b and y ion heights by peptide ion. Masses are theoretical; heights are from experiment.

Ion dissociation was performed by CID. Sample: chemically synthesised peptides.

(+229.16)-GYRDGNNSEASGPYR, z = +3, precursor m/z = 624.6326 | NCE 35
```
m/z 175.119 height 12 assignment y1+
m/z 287.192 height 25 assignment b1+
m/z 303.682 height 37 assignment b3++
m/z 325.666 height 12 assignment y6++
m/z 338.182 height 37 assignment y2+
m/z 361.195 height 407 assignment b4++
m/z 389.706 height 37 assignment b5++
m/z 435.235 height 86 assignment y3+
m/z 446.727 height 160 assignment b6++
m/z 450.255 height 99 assignment b2+
m/z 492.257 height 247 assignment y4+
m/z 503.749 height 284 assignment b7++
m/z 547.265 height 173 assignment b8++
m/z 547.747 height 25 assignment y10++
m/z 576.257 height 37 assignment y11++
m/z 579.289 height 370 assignment y5+
m/z 606.356 height 210 assignment b3+
m/z 611.786 height 432 assignment b9++
m/z 633.771 height 62 assignment y12++
m/z 647.305 height 345 assignment b10++
m/z 650.326 height 666 assignment y6+
m/z 690.821 height 358 assignment b11++
m/z 711.821 height 62 assignment y13++
m/z 719.331 height 999 assignment b12++
m/z 721.383 height 62 assignment b4+
m/z 767.858 height 185 assignment b13++
m/z 778.405 height 25 assignment b5+
m/z 779.368 height 234 assignment y7+
m/z 793.353 height 37 assignment y14++
m/z 849.389 height 839 assignment b14++
m/z 866.400 height 185 assignment y8+
m/z 892.447 height 25 assignment b6+
m/z 980.443 height 49 assignment y9+
m/z 1094.486 height 12 assignment y10+
m/z 1151.508 height 185 assignment y11+
m/z 1266.535 height 12 assignment y12+
m/z 1293.602 height 12 assignment b10+
```

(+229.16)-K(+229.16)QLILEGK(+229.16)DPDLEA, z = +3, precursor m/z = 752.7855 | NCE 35
```
m/z 294.218 height 45 assignment b1++
m/z 358.247 height 182 assignment b2++
m/z 414.789 height 318 assignment b3++
m/z 471.331 height 477 assignment b4++
m/z 527.873 height 250 assignment b5++
m/z 544.261 height 159 assignment y5+
m/z 587.428 height 45 assignment b1+
m/z 592.394 height 431 assignment b6++
m/z 620.905 height 68 assignment b7++
m/z 659.288 height 68 assignment y6+
m/z 715.487 height 23 assignment b2+
m/z 799.534 height 159 assignment b8++
m/z 828.571 height 45 assignment b3+
m/z 857.048 height 999 assignment b9++
m/z 941.655 height 91 assignment b4+
m/z 963.087 height 114 assignment b11++
m/z 1016.546 height 23 assignment y7+
m/z 1019.629 height 68 assignment b12++
m/z 1054.739 height 45 assignment b5+
m/z 1073.568 height 159 assignment y8+
m/z 1183.781 height 45 assignment b6+
m/z 1202.610 height 68 assignment y9+
m/z 1315.694 height 91 assignment y10+
m/z 1428.778 height 23 assignment y11+
```

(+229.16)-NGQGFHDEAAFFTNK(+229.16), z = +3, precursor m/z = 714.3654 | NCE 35
```
m/z 344.213 height 10 assignment b1+
m/z 376.276 height 120 assignment y1+
m/z 401.235 height 20 assignment b2+
m/z 435.725 height 90 assignment b6++
m/z 443.255 height 40 assignment y5++
m/z 490.319 height 210 assignment y2+
m/z 493.238 height 260 assignment b7++
m/z 514.292 height 10 assignment y7++
m/z 529.293 height 40 assignment b3+
m/z 557.759 height 320 assignment b8++
m/z 578.814 height 20 assignment y8++
m/z 586.315 height 60 assignment b4+
m/z 591.366 height 470 assignment y3+
m/z 593.278 height 999 assignment b9++
m/z 628.797 height 939 assignment b10++
m/z 636.327 height 20 assignment y9++
m/z 702.331 height 270 assignment b11++
m/z 704.857 height 100 assignment y10++
m/z 733.383 height 130 assignment b5+
m/z 738.435 height 470 assignment y4+
m/z 775.865 height 360 assignment b12++
m/z 778.391 height 10 assignment y11++
m/z 806.901 height 20 assignment y12++
m/z 826.389 height 140 assignment b13++
m/z 870.442 height 70 assignment b6+
m/z 870.931 height 20 assignment y13++
m/z 883.410 height 110 assignment b14++
m/z 885.503 height 480 assignment y5+
m/z 899.442 height 30 assignment y14++
m/z 956.540 height 210 assignment y6+
m/z 985.469 height 30 assignment b7+
m/z 1027.577 height 70 assignment y7+
m/z 1114.511 height 10 assignment b8+
m/z 1156.620 height 30 assignment y8+
m/z 1185.549 height 10 assignment b9+
m/z 1256.586 height 10 assignment b10+
m/z 1271.647 height 50 assignment y9+
```